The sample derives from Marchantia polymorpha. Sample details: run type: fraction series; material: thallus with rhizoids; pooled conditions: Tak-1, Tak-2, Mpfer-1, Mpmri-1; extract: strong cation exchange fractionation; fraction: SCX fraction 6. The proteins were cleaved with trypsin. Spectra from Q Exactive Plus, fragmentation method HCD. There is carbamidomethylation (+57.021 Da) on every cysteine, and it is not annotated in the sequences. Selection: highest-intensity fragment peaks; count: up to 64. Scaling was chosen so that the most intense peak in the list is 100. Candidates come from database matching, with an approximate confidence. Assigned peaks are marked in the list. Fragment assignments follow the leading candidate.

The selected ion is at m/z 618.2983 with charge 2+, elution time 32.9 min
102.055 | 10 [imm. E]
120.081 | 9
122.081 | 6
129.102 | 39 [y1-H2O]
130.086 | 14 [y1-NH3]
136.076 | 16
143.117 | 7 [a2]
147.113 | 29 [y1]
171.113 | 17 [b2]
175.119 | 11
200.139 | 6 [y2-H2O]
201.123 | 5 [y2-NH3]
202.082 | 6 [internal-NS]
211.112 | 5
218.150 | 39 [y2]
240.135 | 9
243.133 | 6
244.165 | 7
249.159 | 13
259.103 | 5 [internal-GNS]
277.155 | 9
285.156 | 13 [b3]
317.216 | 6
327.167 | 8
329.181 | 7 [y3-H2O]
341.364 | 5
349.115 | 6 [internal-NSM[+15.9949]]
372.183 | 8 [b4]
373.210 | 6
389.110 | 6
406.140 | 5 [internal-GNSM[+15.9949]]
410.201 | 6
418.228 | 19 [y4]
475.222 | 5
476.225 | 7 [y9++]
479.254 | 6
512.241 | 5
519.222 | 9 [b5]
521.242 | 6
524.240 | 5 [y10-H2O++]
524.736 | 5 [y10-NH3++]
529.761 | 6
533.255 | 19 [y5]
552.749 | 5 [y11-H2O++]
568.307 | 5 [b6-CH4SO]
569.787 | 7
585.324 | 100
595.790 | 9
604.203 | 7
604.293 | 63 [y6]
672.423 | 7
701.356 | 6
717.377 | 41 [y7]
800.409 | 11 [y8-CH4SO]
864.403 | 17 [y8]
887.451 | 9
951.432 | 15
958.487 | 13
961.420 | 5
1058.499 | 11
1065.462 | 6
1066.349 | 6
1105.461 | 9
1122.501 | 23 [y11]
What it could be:
1. IGNSM[+15.9949]IADAEAK (0.99)
PTMs: oxidation on M5
Formula: C50H86N14O20S
Explained intensity: 55%
Bond coverage: 10 of 11
Protein match: Cysteine synthase (AXG93_4510s1100, A0A176WGR1)
Location: 231-242
Residues whose order the peaks leave open: A9-E10